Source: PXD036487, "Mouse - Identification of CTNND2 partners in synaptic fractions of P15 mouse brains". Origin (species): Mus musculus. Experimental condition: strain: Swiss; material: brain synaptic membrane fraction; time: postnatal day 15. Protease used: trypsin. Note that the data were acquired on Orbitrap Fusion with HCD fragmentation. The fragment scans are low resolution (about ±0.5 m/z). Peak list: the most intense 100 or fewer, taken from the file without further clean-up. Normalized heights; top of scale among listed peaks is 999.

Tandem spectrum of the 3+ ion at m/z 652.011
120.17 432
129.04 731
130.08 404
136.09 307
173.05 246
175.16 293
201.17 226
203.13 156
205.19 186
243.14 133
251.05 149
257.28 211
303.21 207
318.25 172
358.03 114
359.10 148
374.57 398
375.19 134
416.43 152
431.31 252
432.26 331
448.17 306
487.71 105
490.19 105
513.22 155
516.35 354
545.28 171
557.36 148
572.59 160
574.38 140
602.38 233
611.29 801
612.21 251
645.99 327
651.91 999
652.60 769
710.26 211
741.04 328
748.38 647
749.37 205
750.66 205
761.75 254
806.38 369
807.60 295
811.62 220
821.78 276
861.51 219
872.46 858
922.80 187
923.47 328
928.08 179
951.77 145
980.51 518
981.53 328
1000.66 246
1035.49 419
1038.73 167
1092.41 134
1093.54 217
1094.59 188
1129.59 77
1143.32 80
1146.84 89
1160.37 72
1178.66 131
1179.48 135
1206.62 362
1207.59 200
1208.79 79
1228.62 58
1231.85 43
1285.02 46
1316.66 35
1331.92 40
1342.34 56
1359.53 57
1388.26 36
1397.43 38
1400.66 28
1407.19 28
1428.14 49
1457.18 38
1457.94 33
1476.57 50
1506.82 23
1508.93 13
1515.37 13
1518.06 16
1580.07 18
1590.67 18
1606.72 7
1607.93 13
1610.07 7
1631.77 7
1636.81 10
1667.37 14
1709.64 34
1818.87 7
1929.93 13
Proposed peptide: RYFVLEDGILHYATTR
Estimated probability: 0.99
Mods: none; Molecular formula: C90H136N24O25; Theoretical neutral mass: 1953.0108 Da; Share of listed intensity explained: 40%; Protein match: Oxysterol-binding protein (Osbpl7, A2A716)
Fragment ions:
175.16 → y1 +R
448.17 → y4 +ATT
611.29 → y5 +Y
748.38 → y6 +H
375.19 → y6++
861.51 → y7 +L
487.71 → y8++ +I
516.35 → y9++ +G
923.47 → b7
980.51 → b8 +G
1093.54 → b9 +I
1206.62 → b10 +L
1506.82 → b12 +HY
1129.59 → y10-NH3
303.21 → b2-NH3
129.04 → a1
431.31 → y7++ or y4-NH3
645.99 → p-H2O+++
120.17 → imm(F)
136.09 → imm(Y)
612.21 → y5 iso1
749.37 → y6 iso1
981.53 → b8 iso1
1094.59 → b9 iso1
1207.59 → b10 iso1